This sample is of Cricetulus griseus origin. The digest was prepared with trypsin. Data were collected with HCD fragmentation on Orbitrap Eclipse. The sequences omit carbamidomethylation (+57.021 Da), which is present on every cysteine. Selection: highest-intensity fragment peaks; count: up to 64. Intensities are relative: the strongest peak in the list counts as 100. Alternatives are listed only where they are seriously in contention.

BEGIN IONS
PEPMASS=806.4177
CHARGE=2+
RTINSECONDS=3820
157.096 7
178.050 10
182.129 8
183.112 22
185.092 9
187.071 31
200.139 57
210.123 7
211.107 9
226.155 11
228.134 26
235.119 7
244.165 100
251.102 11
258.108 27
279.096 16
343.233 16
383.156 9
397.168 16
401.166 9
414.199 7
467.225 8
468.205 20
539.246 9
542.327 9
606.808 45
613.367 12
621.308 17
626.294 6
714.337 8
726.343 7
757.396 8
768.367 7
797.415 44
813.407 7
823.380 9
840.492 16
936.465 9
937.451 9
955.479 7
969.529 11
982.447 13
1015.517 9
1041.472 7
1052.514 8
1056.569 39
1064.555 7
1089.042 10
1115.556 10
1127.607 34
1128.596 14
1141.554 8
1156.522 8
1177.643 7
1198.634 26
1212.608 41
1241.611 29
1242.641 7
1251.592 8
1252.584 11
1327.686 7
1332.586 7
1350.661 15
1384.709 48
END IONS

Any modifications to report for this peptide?
None.

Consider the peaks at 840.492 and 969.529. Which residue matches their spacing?
Gap of 129.037 observed, consistent with residue mass 129.043 for glutamate (E).

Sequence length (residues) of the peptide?
16 residues.

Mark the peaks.
  157.096 internal VG
  187.071 internal GE
  200.139 a2
  210.123 b2-H2O
  211.107 b2-NH3
  226.155 y2-H2O
  228.134 b2
  244.165 y2
  258.108 internal GEA
  343.233 y3
  397.168 b4-NH3
  414.199 b4
  467.225 b5-H2O
  468.205 b5-NH3
  539.246 b6-NH3
  542.327 y5
  613.367 y6
  797.415 prec-H2O++
  840.492 y8
  969.529 y9
  982.447 b10-NH3
  1052.514 b11-H2O
  1056.569 y10
  1127.607 y11
  1198.634 y12
  1251.592 b13-H2O
  1252.584 b13-NH3
  1327.686 y13
  1350.661 b14-H2O
  1384.709 y14

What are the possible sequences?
{"QVGEAASENLAQAVPK": 0.99}

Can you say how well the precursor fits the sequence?
The expected m/z is 806.4205, making the error -3.4 ppm.

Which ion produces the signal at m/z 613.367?
The identity of the m/z 613.367 peak is y6: the last 6 residues (AQAVPK), charge 1+.

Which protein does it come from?
ATP-dependent RNA helicase (Ddx24, A0A8C2LMX8), residues 177 to 192.

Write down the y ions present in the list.
y2, y3, y5, y6, y8, y9, y10, y11, y12, y13 and y14.